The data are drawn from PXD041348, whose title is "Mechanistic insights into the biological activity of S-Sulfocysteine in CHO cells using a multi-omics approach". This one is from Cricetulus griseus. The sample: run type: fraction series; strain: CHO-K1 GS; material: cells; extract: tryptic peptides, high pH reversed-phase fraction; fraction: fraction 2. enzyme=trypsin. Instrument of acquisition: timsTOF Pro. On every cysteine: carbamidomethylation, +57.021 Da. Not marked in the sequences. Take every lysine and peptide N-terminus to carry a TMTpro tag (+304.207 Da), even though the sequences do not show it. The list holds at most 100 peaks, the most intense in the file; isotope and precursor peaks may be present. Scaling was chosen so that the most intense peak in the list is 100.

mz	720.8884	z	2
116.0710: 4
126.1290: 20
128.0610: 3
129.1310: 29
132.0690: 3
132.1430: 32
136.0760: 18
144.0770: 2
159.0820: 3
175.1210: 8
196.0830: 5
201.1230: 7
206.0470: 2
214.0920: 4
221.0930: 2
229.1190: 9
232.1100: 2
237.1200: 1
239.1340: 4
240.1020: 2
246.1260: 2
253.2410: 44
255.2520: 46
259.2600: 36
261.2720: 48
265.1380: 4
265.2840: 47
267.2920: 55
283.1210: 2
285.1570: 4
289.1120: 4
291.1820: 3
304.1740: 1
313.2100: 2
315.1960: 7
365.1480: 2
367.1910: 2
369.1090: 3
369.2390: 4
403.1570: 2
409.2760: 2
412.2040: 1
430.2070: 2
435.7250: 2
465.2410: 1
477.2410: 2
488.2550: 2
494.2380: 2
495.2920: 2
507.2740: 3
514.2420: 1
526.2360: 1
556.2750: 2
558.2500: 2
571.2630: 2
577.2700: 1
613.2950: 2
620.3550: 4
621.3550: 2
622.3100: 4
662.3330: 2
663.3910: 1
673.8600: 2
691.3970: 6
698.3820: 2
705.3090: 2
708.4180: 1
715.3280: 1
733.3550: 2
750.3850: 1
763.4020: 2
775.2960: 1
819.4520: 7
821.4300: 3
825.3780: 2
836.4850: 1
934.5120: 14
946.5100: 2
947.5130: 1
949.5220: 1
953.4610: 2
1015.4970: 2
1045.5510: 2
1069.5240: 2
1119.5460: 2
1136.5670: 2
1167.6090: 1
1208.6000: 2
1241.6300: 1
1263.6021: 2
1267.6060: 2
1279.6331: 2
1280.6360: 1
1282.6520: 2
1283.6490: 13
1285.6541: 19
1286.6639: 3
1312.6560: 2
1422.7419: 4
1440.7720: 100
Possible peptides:
#1 SDLAQQYGVR, about even, 60%
Ions assigned:
mz,ion
1440.7720,prec
132.1430,tag reporter
129.1310,tag reporter
126.1290,tag reporter
136.0760,imm Y
934.5120,y8
175.1210,y1
819.4520,b5
691.3970,b4
620.3550,b3
507.2740,b2
821.4300,y7
367.1910,y6-NH3++
477.2410,y4-NH3
733.3550,y6-NH3
621.3550,b3 isotope
1167.6090,b8
750.3850,y6